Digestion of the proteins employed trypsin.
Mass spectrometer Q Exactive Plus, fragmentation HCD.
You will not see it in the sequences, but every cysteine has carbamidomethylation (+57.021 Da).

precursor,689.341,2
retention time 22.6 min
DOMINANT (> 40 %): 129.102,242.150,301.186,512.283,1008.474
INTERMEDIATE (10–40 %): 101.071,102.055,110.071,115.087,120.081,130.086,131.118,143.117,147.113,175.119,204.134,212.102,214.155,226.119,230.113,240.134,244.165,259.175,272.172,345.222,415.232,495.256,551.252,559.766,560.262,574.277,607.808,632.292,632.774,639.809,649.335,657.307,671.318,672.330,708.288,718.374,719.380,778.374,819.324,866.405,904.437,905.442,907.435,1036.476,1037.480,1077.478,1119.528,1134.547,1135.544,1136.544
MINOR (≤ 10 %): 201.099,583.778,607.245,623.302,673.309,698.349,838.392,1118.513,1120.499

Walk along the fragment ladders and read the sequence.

The precursor at m/z 689.341, charge 2+, has a neutral mass of 1376.667 Da.

y ions read from the C-terminal end; the starting point is water plus a proton (19.018):
y1 147.113: +128.095 = K
y2 204.134: +57.021 = G
y3 301.186: +97.052 = P
y4 415.232: +114.046 = N
y5 512.283: +97.051 = P
y6 649.335: +137.052 = H
y7 778.374: +129.039 = E
y8 907.435: +129.061 = E
y9 1008.474: +101.039 = T
y10 1136.544: +128.070 = Q
Delta (MH+ - last y): 241.13 = a gap that fits L/I + Q (order open)

The b-ion series, read from the N-terminus, with a start of 1.007 (one proton):
b ion 242.150: +241.143 = a gap that fits L/I + Q (order open)
b ion 866.405: +624.255 = a gap, left open

Reading, N- to C-terminus: <241.143>QTEEHPNPGK (unresolved stretches are given as masses).

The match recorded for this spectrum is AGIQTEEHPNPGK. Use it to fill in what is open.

241.143 Da is AGI, whose residues add up to 241.143.
Total: 1376.668 Da calculated, 1376.667 Da from the precursor.

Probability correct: 99%
Fragment ions: y3 = 301.186 | y5 = 512.283 | y1-H2O = 129.102 | y9 = 1008.474 | b3 = 242.150 | y1 = 147.113 | a2 = 101.071 | y8 = 907.435 | y10-NH3 2+ = 560.262 | int PN = 212.102 | y1-NH3 = 130.086 | H immonium = 110.071 | y10-H2O 2+ = 559.766 | y10 = 1136.544 | y10-NH3 = 1119.528 | y6 = 649.335 | y2 = 204.134 | y7 = 778.374 | b8 = 866.405 | a3 = 214.155 | b10 = 1077.478 | E immonium = 102.055 | int QT = 230.113 | y4 = 415.232 | y5-NH3 = 495.256 | y10-H2O = 1118.513